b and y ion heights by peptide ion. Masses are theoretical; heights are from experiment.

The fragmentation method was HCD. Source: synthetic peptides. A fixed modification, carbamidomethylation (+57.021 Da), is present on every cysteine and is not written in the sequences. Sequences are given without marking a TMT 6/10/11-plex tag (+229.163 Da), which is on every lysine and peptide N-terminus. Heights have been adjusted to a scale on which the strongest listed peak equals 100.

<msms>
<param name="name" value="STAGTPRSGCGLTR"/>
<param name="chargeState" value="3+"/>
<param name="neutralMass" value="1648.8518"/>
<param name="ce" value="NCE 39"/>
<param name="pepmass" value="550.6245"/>
<ms2>
<peak mz="175.119" intensity="100.0" annotation="y1"/>
<peak mz="276.167" intensity="8.0" annotation="y2"/>
<peak mz="317.202" intensity="18.0" annotation="b1"/>
<peak mz="389.251" intensity="4.0" annotation="y3"/>
<peak mz="418.250" intensity="15.0" annotation="b2"/>
<peak mz="446.272" intensity="17.0" annotation="y4"/>
<peak mz="450.759" intensity="16.0" annotation="b7^2"/>
<peak mz="489.287" intensity="26.0" annotation="b3"/>
<peak mz="502.259" intensity="24.0" annotation="y9^2"/>
<peak mz="522.785" intensity="4.0" annotation="b9^2"/>
<peak mz="546.308" intensity="74.0" annotation="b4"/>
<peak mz="581.293" intensity="6.0" annotation="y11^2"/>
<peak mz="602.801" intensity="11.0" annotation="b10^2"/>
<peak mz="606.303" intensity="11.0" annotation="y5"/>
<peak mz="616.812" intensity="12.0" annotation="y12^2"/>
<peak mz="631.311" intensity="69.0" annotation="b11^2"/>
<peak mz="647.356" intensity="56.0" annotation="b5"/>
<peak mz="663.324" intensity="25.0" annotation="y6"/>
<peak mz="667.336" intensity="16.0" annotation="y13^2"/>
<peak mz="687.854" intensity="46.0" annotation="b12^2"/>
<peak mz="738.377" intensity="45.0" annotation="b13^2"/>
<peak mz="750.356" intensity="55.0" annotation="y7"/>
</ms2>
</msms>

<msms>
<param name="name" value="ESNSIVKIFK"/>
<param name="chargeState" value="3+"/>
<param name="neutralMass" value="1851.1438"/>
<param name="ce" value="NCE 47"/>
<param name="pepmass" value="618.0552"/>
<ms2>
<peak mz="359.213" intensity="84.0" annotation="b1"/>
<peak mz="376.276" intensity="93.0" annotation="y1"/>
<peak mz="446.245" intensity="34.0" annotation="b2"/>
<peak mz="497.347" intensity="9.0" annotation="y4^2"/>
<peak mz="523.344" intensity="86.0" annotation="y2"/>
<peak mz="546.881" intensity="6.0" annotation="y5^2"/>
<peak mz="560.288" intensity="53.0" annotation="b3"/>
<peak mz="603.423" intensity="2.0" annotation="y6^2"/>
<peak mz="608.869" intensity="25.0" annotation="b7^2"/>
<peak mz="636.428" intensity="40.0" annotation="y3"/>
<peak mz="647.320" intensity="100.0" annotation="b4"/>
<peak mz="665.411" intensity="4.0" annotation="b8^2"/>
<peak mz="738.945" intensity="2.0" annotation="b9^2"/>
<peak mz="760.404" intensity="57.0" annotation="b5"/>
<peak mz="859.472" intensity="39.0" annotation="b6"/>
<peak mz="993.686" intensity="6.0" annotation="y4"/>
<peak mz="1092.755" intensity="3.0" annotation="y5"/>
</ms2>
</msms>

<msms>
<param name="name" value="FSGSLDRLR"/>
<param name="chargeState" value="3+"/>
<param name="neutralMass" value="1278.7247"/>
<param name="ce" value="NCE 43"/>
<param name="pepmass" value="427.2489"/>
<ms2>
<peak mz="175.119" intensity="100.0" annotation="y1"/>
<peak mz="222.656" intensity="57.0" annotation="y3^2"/>
<peak mz="280.169" intensity="4.0" annotation="y4^2"/>
<peak mz="288.203" intensity="47.0" annotation="y2"/>
<peak mz="336.711" intensity="5.0" annotation="y5^2"/>
<peak mz="377.239" intensity="47.0" annotation="b1"/>
<peak mz="380.227" intensity="3.0" annotation="y6^2"/>
<peak mz="408.738" intensity="6.0" annotation="y7^2"/>
<peak mz="444.304" intensity="10.0" annotation="y3"/>
<peak mz="452.254" intensity="16.0" annotation="y8^2"/>
<peak mz="464.271" intensity="42.0" annotation="b2"/>
<peak mz="496.772" intensity="5.0" annotation="b7^2"/>
<peak mz="521.292" intensity="60.0" annotation="b3"/>
<peak mz="608.324" intensity="32.0" annotation="b4"/>
<peak mz="721.408" intensity="2.0" annotation="b5"/>
<peak mz="836.435" intensity="5.0" annotation="b6"/>
<peak mz="903.501" intensity="2.0" annotation="y8"/>
</ms2>
</msms>

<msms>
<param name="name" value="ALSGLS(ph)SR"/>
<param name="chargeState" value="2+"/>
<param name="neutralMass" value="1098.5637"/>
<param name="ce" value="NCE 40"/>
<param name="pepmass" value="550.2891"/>
<ms2>
<peak mz="175.119" intensity="100.0" annotation="y1"/>
<peak mz="262.151" intensity="44.0" annotation="y2"/>
<peak mz="301.207" intensity="73.0" annotation="b1"/>
<peak mz="414.291" intensity="40.0" annotation="b2"/>
<peak mz="558.345" intensity="71.0" annotation="b4"/>
<peak mz="671.429" intensity="13.0" annotation="b5"/>
</ms2>
</msms>

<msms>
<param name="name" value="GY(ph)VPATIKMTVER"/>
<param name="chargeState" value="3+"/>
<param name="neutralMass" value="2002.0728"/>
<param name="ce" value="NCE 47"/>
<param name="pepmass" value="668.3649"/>
<ms2>
<peak mz="175.119" intensity="100.0" annotation="y1"/>
<peak mz="287.192" intensity="40.0" annotation="b1"/>
<peak mz="304.162" intensity="10.0" annotation="y2"/>
<peak mz="403.230" intensity="8.0" annotation="y3"/>
<peak mz="496.792" intensity="2.0" annotation="y6^2"/>
<peak mz="504.278" intensity="7.0" annotation="y4"/>
<peak mz="530.221" intensity="61.0" annotation="b2"/>
<peak mz="553.334" intensity="1.0" annotation="y7^2"/>
<peak mz="603.858" intensity="2.0" annotation="y8^2"/>
<peak mz="629.290" intensity="60.0" annotation="b3"/>
<peak mz="635.318" intensity="10.0" annotation="y5"/>
<peak mz="639.376" intensity="2.0" annotation="y9^2"/>
<peak mz="684.888" intensity="5.0" annotation="b8^2"/>
<peak mz="687.902" intensity="7.0" annotation="y10^2"/>
<peak mz="726.343" intensity="2.0" annotation="b4"/>
<peak mz="797.380" intensity="9.0" annotation="b5"/>
<peak mz="898.427" intensity="2.0" annotation="b6"/>
<peak mz="992.576" intensity="2.0" annotation="y6"/>
<peak mz="1011.511" intensity="1.0" annotation="b7"/>
<peak mz="1105.660" intensity="2.0" annotation="y7"/>
<peak mz="1206.708" intensity="2.0" annotation="y8"/>
<peak mz="1277.745" intensity="1.0" annotation="y9"/>
<peak mz="1374.798" intensity="7.0" annotation="y10"/>
</ms2>
</msms>